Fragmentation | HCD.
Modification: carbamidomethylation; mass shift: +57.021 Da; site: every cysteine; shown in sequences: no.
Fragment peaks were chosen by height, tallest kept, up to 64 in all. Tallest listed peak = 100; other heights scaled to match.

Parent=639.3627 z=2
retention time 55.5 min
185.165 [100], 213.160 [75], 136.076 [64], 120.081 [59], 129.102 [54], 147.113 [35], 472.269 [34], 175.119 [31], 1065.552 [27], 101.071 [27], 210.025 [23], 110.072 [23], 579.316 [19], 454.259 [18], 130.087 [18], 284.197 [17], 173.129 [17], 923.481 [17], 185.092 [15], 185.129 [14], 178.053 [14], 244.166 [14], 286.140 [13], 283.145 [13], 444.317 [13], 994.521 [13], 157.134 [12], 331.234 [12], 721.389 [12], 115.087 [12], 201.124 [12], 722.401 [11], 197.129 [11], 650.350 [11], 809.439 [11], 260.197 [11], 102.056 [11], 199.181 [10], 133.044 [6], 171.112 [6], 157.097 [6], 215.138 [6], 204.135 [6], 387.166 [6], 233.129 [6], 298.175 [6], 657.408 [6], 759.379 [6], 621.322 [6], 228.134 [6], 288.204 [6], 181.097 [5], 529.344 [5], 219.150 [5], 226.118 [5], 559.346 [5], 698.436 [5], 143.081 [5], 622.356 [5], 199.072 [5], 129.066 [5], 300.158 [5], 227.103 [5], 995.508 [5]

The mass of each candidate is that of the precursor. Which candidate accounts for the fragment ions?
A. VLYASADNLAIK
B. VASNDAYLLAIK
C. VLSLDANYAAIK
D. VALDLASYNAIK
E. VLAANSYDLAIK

Answer E: VLAANSYDLAIK.

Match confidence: very likely, 90%
Peaks accounted for: internal AA-28 (115.09), y(1)-18 (129.10), y(1)-17 (130.09), Imm-Y (136.08), internal AA (143.08), y(1) (147.11), internal LA-28 (157.13), internal LA (185.13), a(2) (185.17), b(2) (213.16), y(2) (260.20), b(3) (284.20), internal DLA (300.16), y(3) (331.23), y(4) (444.32), y(5) (559.35), y(6) (722.40), y(7) (809.44), y(8) (923.48), y(9) (994.52), y(10) (1065.55)